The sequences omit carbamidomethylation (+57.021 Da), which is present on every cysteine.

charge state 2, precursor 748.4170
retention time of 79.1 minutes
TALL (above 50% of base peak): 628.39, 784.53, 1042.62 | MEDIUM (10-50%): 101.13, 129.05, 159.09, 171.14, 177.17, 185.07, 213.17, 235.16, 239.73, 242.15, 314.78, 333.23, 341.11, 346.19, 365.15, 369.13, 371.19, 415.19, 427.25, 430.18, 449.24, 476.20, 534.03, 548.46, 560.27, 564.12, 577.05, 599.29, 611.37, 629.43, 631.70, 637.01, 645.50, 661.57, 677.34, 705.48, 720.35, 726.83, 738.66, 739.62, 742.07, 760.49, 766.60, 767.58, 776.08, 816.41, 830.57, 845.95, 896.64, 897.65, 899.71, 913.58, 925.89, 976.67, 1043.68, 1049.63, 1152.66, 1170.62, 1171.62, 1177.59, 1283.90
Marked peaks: [(628.39, "y5"), (784.53, "y7"), (913.58, "y8"), (1042.62, "y9"), (1170.62, "y10"), (213.17, "b2"), (611.37, "y5-NH3"), (1152.66, "y10-H2O"), (185.07, "a2"), (739.62, "parent-H2O 2+"), (159.09, "Imm-W"), (629.43, "y5 M+1"), (1043.68, "y9 M+1"), (1171.62, "y10 M+1")]
Candidate: LVIQEEGVPGLWR
ID confidence: 99%
Modified residues: none
Monoisotopic mass: 1494.8195 Da
Share of listed intensity explained: 33%
Bond coverage: 6 of 12
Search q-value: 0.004
Protein match: Carrier superfamily protein (TGME49_248950, S8EVK3)
Residues: 216-228
Observed mass: 1494.819 Da
Order taken from the database: L1-V2, G7-V8, P9-R13

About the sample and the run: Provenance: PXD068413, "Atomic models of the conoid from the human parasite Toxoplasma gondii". Sample source (organism): Toxoplasma gondii. The proteins were cleaved with trypsin. Spectra were acquired on Orbitrap Eclipse. Fragment tolerance: 0.5 m/z.